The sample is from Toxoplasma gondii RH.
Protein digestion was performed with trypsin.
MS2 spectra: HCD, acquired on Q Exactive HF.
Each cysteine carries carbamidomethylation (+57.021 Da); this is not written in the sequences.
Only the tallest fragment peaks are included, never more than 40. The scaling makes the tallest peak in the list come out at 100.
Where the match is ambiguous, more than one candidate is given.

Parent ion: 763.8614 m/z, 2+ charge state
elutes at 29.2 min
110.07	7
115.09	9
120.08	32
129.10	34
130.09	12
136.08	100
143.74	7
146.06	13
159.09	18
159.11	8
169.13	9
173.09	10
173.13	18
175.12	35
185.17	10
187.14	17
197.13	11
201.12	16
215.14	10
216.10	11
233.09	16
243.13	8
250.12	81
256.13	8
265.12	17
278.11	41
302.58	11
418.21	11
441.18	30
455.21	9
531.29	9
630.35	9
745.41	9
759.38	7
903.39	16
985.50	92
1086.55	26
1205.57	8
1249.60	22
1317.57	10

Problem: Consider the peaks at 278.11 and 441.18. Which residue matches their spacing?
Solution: The spacing comes out at 163.07. That corresponds to tyrosine (Y), residue mass 163.06.

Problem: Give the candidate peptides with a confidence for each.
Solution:
* NYYTPEEVIAGDR	high, 99%

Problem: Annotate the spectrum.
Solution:
175.12	y_1
418.21	y_4
531.29	y_5
985.50	y_9
1086.55	y_10
1249.60	y_11
278.11	b_2
441.18	b_3
250.12	a_2
265.12	int. YT
455.21	int. PEEV
136.08	imm. Y

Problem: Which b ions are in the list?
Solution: b2 and b3.

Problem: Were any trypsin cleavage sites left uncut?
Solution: No missed cleavages.

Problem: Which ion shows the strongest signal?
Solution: Ion imm. Y is the peak at m/z 136.08: the immonium ion of tyrosine.